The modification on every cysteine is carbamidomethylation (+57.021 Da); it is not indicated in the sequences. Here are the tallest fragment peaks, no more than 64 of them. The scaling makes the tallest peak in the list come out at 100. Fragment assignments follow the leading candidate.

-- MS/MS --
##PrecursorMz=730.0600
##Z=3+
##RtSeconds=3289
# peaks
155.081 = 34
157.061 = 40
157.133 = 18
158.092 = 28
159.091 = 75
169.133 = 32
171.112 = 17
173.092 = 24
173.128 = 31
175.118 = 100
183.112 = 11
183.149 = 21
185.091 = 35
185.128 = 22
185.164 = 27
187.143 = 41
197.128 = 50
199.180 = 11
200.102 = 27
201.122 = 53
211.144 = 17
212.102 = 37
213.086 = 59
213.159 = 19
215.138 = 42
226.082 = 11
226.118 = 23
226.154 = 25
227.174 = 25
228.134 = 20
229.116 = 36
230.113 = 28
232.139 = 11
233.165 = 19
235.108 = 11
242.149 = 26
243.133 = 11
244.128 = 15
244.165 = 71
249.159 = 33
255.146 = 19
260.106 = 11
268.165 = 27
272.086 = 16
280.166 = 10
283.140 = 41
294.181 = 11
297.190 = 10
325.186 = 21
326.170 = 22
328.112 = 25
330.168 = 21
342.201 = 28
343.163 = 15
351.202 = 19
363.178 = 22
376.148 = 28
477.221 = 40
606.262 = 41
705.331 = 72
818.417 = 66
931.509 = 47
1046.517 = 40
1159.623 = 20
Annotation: [(158.092, "y1-17"), (175.118, "y1"), (187.143, "a2"), (197.128, "b2-18"), (200.102, "internal AGA"), (212.102, "internal GAT-18"), (215.138, "b2"), (230.113, "internal GAT"), (232.139, "y2"), (330.168, "b3"), (342.201, "internal LN(deam)I"), (363.178, "y3"), (477.221, "y4"), (606.262, "y5"), (705.331, "y6"), (818.417, "y7"), (931.509, "y8"), (1046.517, "y9"), (1159.623, "y10")]
Proposed sequence: TLN(deam)ITGKAGATLDLLVENMGR
ID confidence: strong
Lower-ranked matches: TLNITGKAGATLDLLVENMGR at M+1, very weak
Modified residues: deamidation on N3
Mass error: +0.6 ppm
Matched intensity: 40%
Protein: Beta-galactosidase (GLB1, P16278)
Neutral mass: 2187.158 Da

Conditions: Material from Homo sapiens was analysed. Sample details: material: urinary exosomes. Ions fragmented via HCD.